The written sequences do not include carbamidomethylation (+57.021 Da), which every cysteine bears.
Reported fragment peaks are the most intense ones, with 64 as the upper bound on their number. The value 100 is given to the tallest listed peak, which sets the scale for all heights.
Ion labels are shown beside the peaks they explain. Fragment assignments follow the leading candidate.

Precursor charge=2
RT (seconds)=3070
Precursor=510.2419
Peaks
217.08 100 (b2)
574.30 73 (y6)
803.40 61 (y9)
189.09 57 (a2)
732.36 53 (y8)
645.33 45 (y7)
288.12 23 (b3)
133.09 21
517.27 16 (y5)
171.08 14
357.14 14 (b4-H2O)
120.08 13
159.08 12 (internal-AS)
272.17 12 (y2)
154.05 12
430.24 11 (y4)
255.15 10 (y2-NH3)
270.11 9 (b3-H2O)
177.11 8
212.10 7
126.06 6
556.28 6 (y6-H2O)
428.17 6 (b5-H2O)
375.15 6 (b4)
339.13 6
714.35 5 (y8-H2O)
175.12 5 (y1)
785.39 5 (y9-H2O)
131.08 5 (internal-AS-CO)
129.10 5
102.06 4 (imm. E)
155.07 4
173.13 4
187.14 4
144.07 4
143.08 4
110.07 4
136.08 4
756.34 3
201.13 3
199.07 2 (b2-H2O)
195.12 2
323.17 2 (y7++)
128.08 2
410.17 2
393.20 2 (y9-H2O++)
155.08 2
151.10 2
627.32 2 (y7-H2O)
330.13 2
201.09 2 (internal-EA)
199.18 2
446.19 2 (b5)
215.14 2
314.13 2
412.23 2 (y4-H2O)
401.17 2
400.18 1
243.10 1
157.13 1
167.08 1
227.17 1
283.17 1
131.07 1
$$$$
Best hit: SEASAGSGTPR - 99%
Formula: C39H66N14O18 | Theoretical neutral mass: 1018.4680 Da | Backbone bonds with an ion: 8 of 10 | Protein: Prolyl hydroxylase EGLN2 (EGLN2, Q96KS0) | Location: 55-65 | Species: Homo sapiens | Measured neutral mass: 1018.469 Da | Residues the ladder does not order: S1-E2, G8-T9

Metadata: The material is from Homo sapiens. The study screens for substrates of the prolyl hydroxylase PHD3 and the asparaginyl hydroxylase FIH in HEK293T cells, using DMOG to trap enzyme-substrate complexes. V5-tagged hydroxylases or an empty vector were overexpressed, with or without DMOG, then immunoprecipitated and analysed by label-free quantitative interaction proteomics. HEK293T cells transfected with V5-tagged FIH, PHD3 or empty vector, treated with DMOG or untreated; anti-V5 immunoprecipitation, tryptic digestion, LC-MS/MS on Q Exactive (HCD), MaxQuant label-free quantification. Experimental condition: strain: HEK293T; medium: DMEM with 10% fetal calf serum and 2 mM glutamine; method: Q Exactive, HCD, label-free. Which fragmentation method? HCD.